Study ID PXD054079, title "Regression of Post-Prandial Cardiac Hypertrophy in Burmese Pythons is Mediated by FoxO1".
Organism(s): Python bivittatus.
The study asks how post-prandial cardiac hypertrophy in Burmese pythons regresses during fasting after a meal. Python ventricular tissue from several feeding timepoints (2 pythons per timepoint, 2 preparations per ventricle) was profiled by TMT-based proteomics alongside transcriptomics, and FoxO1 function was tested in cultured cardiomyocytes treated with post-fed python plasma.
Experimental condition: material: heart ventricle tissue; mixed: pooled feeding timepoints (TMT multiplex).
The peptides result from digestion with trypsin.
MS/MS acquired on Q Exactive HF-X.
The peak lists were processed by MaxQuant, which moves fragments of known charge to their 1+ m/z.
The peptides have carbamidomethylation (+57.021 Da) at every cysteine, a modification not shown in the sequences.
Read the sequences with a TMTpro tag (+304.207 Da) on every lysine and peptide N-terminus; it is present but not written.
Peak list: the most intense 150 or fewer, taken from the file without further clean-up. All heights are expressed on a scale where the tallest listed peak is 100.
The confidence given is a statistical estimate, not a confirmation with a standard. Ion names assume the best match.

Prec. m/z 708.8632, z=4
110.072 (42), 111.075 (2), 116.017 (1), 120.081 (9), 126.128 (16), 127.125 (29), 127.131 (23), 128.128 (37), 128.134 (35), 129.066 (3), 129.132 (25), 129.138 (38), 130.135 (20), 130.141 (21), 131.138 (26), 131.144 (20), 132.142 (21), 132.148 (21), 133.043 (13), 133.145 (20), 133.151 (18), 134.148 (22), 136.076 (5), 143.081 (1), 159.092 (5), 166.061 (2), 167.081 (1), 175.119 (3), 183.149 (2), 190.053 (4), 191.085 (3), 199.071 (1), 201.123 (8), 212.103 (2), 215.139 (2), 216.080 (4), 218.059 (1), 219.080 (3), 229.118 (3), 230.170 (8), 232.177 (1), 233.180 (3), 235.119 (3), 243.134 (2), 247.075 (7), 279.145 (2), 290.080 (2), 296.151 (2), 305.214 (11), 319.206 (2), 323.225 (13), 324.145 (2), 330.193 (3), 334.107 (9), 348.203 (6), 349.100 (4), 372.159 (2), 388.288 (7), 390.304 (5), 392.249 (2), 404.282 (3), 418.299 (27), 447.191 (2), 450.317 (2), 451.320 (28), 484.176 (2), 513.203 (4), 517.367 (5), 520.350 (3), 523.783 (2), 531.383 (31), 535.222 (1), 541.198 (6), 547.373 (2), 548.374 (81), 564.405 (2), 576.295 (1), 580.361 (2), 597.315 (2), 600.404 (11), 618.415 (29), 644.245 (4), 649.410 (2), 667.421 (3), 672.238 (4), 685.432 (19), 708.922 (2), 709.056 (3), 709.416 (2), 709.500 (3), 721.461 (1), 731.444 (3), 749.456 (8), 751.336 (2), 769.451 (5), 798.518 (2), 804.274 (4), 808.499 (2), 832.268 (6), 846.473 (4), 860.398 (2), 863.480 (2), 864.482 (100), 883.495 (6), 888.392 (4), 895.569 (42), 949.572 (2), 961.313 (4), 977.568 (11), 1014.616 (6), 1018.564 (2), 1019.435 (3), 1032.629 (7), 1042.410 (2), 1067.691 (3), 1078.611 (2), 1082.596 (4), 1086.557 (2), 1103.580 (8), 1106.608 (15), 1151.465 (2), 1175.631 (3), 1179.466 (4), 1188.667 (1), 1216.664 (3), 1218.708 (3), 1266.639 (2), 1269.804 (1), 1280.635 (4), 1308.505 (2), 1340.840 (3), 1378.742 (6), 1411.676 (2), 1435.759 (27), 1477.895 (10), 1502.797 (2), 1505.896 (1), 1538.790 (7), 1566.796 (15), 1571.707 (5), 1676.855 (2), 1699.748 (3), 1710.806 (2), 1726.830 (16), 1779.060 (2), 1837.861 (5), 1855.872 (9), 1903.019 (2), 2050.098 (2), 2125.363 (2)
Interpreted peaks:
ion	m/z
y1	451.32
y2	548.37
y3	685.43
y4	798.52
y5	895.57
y6	1032.63
y7	1218.71
y8	1378.74
y9	1435.76
y10	1566.80
y11	1726.83
y12	1855.87
b1	418.30
b2	531.38
b3	618.42
b4	749.46
b5	864.48
b6	977.57
b7	1106.61
b8	1266.64
y3-H2O	667.42
y12-H2O	1837.86
b3-H2O	600.40
b4-H2O	731.44
b5-H2O	846.47
a1	390.30
a4	721.46
a6	949.57
a7	1078.61
int. SM-CO	191.09
int. LS	201.12
int. IE-CO	215.14
int. GC	218.06
int. SM	219.08
int. DI	229.12
int. HP	235.12
int. IE	243.13
int. MD	247.08
int. EC	290.08
int. WH-CO	296.15
int. WH	324.15
int. SMD	334.11
int. HPI	348.20
int. CMG	349.10
int. LSMD	447.19
int. CWH	484.18
int. GCWH	541.20
immonium H	110.07
immonium C(cam)	133.04
immonium W	159.09
intact tag	305.21
reporter ion	126.13
reporter ion	127.13
reporter ion	127.13
reporter ion	128.13
reporter ion	128.13
reporter ion	129.13
reporter ion	129.14
reporter ion	130.14
reporter ion	130.14
reporter ion	131.14
reporter ion	131.14
reporter ion	132.14
reporter ion	132.15
reporter ion	133.15
reporter ion	133.15
reporter ion	134.15
immonium H isotope	111.08
Best hit: LLSMDIECMGCWHPIHPK (99%)
Modifications: only the fixed ones; Precursor error: -0.1 ppm; Share of listed intensity explained: 80%; Protein match: Kininogen-1-like (LOC112542595, A0A9F5MZ41); Neutral mass: 2831.424 Da